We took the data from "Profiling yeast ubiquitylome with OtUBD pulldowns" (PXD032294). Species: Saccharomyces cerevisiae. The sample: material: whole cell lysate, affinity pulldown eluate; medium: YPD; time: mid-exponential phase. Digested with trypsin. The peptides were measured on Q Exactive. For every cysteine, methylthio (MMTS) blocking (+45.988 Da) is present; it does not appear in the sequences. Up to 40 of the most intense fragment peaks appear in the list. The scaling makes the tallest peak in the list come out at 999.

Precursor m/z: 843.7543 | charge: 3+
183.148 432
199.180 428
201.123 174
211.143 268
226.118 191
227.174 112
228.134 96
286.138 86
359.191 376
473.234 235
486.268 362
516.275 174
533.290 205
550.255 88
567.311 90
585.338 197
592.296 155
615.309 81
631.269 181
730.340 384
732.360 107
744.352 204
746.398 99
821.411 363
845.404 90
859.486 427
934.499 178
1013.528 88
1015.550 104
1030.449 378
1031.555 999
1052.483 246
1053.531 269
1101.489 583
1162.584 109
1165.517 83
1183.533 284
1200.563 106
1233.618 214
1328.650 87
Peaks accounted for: 199.180 a2 | 227.174 b2 | 359.191 int. SALS | 516.275 y10^2 | 550.255 y5 | 821.411 y8 | 934.499 y9 | 1013.528 y10-18 | 1031.555 y10 | 1052.483 b9 | 1162.584 y11 | 1165.517 b10-18 | 1183.533 b10 | 1233.618 y12
ID: LIEFGFTDEMIAMPISALSGGW[Oxidation]K
Certainty: doubtful, 35%
Runners-up: something else, leaning, 65%
Neutral mass: 2528.241 Da